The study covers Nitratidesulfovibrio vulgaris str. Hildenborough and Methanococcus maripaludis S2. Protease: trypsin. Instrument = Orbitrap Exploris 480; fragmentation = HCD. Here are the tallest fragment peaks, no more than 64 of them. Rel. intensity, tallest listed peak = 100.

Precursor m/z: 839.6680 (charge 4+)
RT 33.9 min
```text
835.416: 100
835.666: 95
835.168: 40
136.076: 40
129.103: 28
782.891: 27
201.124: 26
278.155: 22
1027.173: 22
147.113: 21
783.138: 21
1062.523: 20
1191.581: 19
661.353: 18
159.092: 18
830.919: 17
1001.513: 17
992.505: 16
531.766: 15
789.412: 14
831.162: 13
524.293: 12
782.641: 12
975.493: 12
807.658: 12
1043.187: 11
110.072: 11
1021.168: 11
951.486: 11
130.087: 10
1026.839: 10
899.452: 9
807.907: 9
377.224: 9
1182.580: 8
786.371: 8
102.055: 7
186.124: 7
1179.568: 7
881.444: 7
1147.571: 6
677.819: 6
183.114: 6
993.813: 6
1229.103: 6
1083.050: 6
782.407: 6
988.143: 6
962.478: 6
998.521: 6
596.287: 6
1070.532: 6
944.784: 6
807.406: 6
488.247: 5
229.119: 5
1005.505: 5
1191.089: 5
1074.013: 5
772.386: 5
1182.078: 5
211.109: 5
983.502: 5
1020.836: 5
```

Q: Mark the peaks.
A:
y1 +K: 147.113
y2 +M: 278.155
y3 +V: 377.224
y4 +F: 524.293
y5 +H: 661.353
y6 +Q: 789.412
y7 +W: 975.493
y7 2+: 488.247
y8 +S: 1062.523
y8 2+: 531.766
y9 2+ +E: 596.287
y10 2+ +Y: 677.819
y20 2+: 1179.568
y21 2+ +V: 1229.103
y25 3+: 962.478
y28 3+ +GGK: 1043.187
y28 4+: 782.641
y29 4+ +V: 807.406
b2 +EV: 229.119
b8: 786.371
b9 +I: 899.452
b10 +V: 998.521
b20 2+: 1001.513
b21 2+ +Y: 1083.050
b22 2+ +E: 1147.571
b23 2+ +S: 1191.089
b26 3+ +WQH: 944.784
b27 3+ +F: 993.813
b28 3+ +V: 1026.839
y1-H2O: 129.103
y1-NH3: 130.087
y6-NH3: 772.386
b2-H2O: 211.109
b9-H2O: 881.444
b20-H2O 2+: 992.505
b23-H2O 2+: 1182.078
b23-NH3 2+: 1182.580
a1: 102.055
a2: 201.124
precursor-H2O 4+: 835.168
precursor-NH3 4+: 835.416
int GK: 186.124
imm H: 110.072
imm Y: 136.076
imm W: 159.092
y28 4+ 13C: 782.891
y28 4+ 13C2: 783.138
y29 4+ 13C: 807.658
y29 4+ 13C2: 807.907
precursor-NH3 4+ 13C: 835.666
b28 3+ 13C: 1027.173

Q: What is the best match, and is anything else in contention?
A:
1. EVGGKDEAIVVISRDTSSGTYESWQHFVMK | firm